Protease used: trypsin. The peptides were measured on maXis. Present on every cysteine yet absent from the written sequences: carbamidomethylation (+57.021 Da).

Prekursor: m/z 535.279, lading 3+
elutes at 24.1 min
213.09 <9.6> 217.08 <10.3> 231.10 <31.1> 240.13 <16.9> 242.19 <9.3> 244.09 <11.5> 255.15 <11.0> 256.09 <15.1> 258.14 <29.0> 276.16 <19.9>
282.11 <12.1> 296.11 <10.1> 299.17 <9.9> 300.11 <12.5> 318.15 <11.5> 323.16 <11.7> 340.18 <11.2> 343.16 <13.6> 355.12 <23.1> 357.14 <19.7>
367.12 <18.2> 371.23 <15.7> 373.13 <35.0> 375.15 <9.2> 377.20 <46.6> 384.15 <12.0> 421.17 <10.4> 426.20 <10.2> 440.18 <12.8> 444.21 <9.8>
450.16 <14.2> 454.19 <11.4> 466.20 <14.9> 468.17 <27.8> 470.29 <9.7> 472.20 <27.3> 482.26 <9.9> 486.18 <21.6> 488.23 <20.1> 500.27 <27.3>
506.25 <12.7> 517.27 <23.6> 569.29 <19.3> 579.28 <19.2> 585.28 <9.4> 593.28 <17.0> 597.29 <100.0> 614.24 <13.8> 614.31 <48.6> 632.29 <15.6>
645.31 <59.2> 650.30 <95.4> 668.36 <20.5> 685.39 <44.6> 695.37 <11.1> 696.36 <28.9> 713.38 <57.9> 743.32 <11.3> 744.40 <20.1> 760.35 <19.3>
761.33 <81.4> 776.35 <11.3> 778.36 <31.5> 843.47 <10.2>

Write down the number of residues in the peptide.
It contains 14 residues.

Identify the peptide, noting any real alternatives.
#1 KIEENVLQGSETEK (confidence 99%)

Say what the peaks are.
276.16 (y2) | 377.20 (y3) | 506.25 (y4) | 593.28 (y5) | 650.30 (y6) | 778.36 (y7) | 242.19 (b2) | 371.23 (b3) | 500.27 (b4) | 614.31 (b5) | 713.38 (b6) | 258.14 (y2-18) | 488.23 (y4-18) | 632.29 (y6-18) | 760.35 (y7-18) | 761.33 (y7-17) | 482.26 (b4-18) | 597.29 (b5-17) | 695.37 (b6-18) | 696.36 (b6-17) | 685.39 (a6) | 213.09 (internal ET-18) | 217.08 (internal SE) | 231.10 (internal ET) | 244.09 (internal EN) | 299.17 (internal LQG) | 355.12 (internal EEN-18) | 373.13 (internal EEN) | 375.15 (internal GSET) | 472.20 (internal EENV)

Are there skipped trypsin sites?
Yes, 1; the enzyme did not cut after K1.

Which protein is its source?
Serrate RNA effector molecule (SE, Q9ZVD0), residues 358 to 371; it is shared, with other genes numbering 1.

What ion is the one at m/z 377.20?
The ion y3 gives the peak at m/z 377.20; it corresponds to the last 3 residues (TEK), charge 1+.

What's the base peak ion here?
Identity of m/z 597.29: b5-17 - the first 5 residues (KIEEN), charge 1+ after loss of ammonia.